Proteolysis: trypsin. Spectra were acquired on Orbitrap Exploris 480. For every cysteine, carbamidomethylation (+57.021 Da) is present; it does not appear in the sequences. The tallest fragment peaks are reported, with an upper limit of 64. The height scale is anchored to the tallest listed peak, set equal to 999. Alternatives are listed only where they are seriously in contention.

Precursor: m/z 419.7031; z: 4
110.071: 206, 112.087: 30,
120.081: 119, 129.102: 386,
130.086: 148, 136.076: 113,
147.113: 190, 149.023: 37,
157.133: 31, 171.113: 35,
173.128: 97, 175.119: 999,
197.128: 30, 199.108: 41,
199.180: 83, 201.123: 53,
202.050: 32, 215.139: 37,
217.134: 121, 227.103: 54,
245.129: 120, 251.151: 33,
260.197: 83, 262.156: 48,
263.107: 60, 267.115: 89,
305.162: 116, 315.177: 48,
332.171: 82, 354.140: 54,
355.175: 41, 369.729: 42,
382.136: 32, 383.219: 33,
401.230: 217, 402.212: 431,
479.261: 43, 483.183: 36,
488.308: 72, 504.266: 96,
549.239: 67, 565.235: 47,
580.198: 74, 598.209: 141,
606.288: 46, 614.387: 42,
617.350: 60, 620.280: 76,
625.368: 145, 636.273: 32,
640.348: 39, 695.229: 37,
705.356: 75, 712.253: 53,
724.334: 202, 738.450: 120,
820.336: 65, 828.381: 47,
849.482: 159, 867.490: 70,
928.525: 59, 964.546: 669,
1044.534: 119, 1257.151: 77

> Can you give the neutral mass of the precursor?
Multiplying (m/z − 1.00728) by 4 gives a neutral mass of 1674.783 Da.

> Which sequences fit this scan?
SEHEDNPELHEVLK
Reliability: almost certain, 99%

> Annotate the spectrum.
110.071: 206 immonium H, 112.087: 30 ?,
120.081: 119 ?, 129.102: 386 y1-H2O,
130.086: 148 y1-NH3, 136.076: 113 ?,
147.113: 190 y1, 149.023: 37 ?,
157.133: 31 ?, 171.113: 35 ?,
173.128: 97 ?, 175.119: 999 ?,
197.128: 30 ?, 199.108: 41 ?,
199.180: 83 ?, 201.123: 53 ?,
202.050: 32 ?, 215.139: 37 ?,
217.134: 121 ?, 227.103: 54 ?,
245.129: 120 ?, 251.151: 33 ?,
260.197: 83 y2, 262.156: 48 ?,
263.107: 60 ?, 267.115: 89 ?,
305.162: 116 ?, 315.177: 48 ?,
332.171: 82 ?, 354.140: 54 b3,
355.175: 41 ?, 369.729: 42 y6 2+,
382.136: 32 internal HED, 383.219: 33 ?,
401.230: 217 ?, 402.212: 431 ?,
479.261: 43 internal LHEV, 483.183: 36 b4,
488.308: 72 y4, 504.266: 96 ?,
549.239: 67 ?, 565.235: 47 ?,
580.198: 74 b5-H2O, 598.209: 141 b5,
606.288: 46 internal PELHE, 614.387: 42 ?,
617.350: 60 ?, 620.280: 76 ?,
625.368: 145 y5, 636.273: 32 ?,
640.348: 39 ?, 695.229: 37 b6-NH3,
705.356: 75 internal PELHEV, 712.253: 53 b6,
724.334: 202 ?, 738.450: 120 y6,
820.336: 65 ?, 828.381: 47 ?,
849.482: 159 y7-H2O, 867.490: 70 y7,
928.525: 59 ?, 964.546: 669 y8,
1044.534: 119 ?, 1257.151: 77 ?

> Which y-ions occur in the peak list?
y1, y2, y4, y5, y6, y7 and y8.

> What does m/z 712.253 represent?
Ion b6 is the peak at m/z 712.253: the first 6 residues (SEHEDN), charge 1+.

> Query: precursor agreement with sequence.
Calculated m/z: 419.7035; error: -1.0 ppm.

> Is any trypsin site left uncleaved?
It has none.